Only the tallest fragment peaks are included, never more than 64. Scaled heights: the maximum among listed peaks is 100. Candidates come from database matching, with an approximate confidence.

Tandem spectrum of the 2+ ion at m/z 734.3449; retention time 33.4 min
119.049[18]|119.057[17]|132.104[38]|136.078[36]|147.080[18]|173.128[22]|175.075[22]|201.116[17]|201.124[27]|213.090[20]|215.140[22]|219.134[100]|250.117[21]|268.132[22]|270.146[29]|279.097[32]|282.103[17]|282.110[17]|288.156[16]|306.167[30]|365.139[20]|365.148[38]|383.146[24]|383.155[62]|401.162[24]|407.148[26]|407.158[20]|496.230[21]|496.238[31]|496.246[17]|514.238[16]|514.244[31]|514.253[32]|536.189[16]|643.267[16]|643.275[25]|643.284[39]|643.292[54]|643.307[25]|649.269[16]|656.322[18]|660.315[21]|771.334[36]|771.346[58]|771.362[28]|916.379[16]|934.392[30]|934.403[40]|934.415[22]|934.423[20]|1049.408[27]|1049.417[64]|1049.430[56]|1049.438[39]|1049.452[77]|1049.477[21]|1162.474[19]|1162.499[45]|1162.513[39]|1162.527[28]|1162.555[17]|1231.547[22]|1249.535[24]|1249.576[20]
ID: DPSTLEQYDLSSL (prob. 0.99)
Mods: none
Formula: C63H98N14O26
Mass error: -1.6 ppm
Share of listed intensity explained: 38%
Cleavages seen: 10 of 12
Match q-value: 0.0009
Protein match: Cation-independent mannose-6-phosphate receptor (IGF2R, P11717)
Location: 771-783
Protein's organism: Homo sapiens
Neutral mass: 1466.675 Da
Order taken from the database: D1-P2, S3-T4
Fragment matches:
132.104: y(1)
136.078: immonium Y
201.124: y(2)-18
213.090: b(2)
219.134: y(2)
282.110: b(3)-18
288.156: y(3)-18
306.167: y(3)
383.155: b(4)-18
401.162: b(4)
407.158: internal-QYD
496.238: b(5)-18
514.253: b(5)
643.292: b(6)
656.322: internal-PSTLEQ
771.346: b(7)
934.415: b(8)
1049.438: b(9)
1162.527: b(10)
1231.547: b(11)-18
1249.576: b(11)

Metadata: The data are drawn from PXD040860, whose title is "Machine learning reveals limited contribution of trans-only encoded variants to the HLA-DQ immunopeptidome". This one is from Homo sapiens. Experimental condition: run type: fraction series; strain: IHW09084; material: HLA-homozygous B lymphoblastoid cells; medium: RPMI with 15% fetal bovine serum and sodium pyruvate; extract: HLA-DQ-bound peptides (SPVL3 antibody affinity eluate); fraction: RP-HPLC fraction 23. A protease was not used on the sample before the peptides were measured. Acquisition instrument: TripleTOF 5600.